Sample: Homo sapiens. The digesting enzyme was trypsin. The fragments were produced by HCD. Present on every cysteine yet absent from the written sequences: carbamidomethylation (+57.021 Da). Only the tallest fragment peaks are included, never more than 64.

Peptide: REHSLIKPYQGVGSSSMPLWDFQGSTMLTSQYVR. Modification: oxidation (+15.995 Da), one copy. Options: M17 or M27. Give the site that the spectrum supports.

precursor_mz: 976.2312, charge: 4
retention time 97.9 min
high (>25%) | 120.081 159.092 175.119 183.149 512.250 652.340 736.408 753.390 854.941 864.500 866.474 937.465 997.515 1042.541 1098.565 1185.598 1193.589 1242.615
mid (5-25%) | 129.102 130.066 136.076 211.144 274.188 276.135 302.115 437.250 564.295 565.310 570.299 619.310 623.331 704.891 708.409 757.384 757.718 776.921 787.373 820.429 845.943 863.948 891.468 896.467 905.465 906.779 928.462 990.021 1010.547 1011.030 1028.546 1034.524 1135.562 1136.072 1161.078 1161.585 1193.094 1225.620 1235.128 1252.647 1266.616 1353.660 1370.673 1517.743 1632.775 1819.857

The location is M17: REHSLIKPYQGVGSSSM(ox)PLWDFQGSTMLTSQYVR. Ion evidence (b17²⁺ at 937.465, y8 at 997.515 and y11 at 1242.615) fits M17, not M27.

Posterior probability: 99%
Ions assigned:
937.465	b17²⁺
1242.615	y11
753.390	y6
736.408	b6
866.474	y7
864.500	b7
159.092	Imm-W
652.340	y5
997.515	y8
120.081	Imm-F
1042.541	b19²⁺
512.250	internal PLWD
183.149	internal PL-CO
1098.565	y9
1193.589	b21²⁺ isotope
175.119	y1
854.941	b16-H2O²⁺
1185.598	y10
1370.673	y12
928.462	b17-H2O²⁺
1632.775	y14
863.948	b16²⁺
437.250	y3
1193.094	b21²⁺
757.718	b20³⁺ isotope
704.891	b12²⁺
1517.743	y13
565.310	y4
1136.072	b20²⁺ isotope
211.144	internal PL
623.331	b5
276.135	internal FQ
820.429	b15²⁺
302.115	internal WD
274.188	y2
787.373	internal PLWDFQ
136.076	Imm-Y
757.384	b20³⁺
1135.562	b20²⁺
1266.616	b22²⁺
1353.660	y12-NH3
776.921	b14²⁺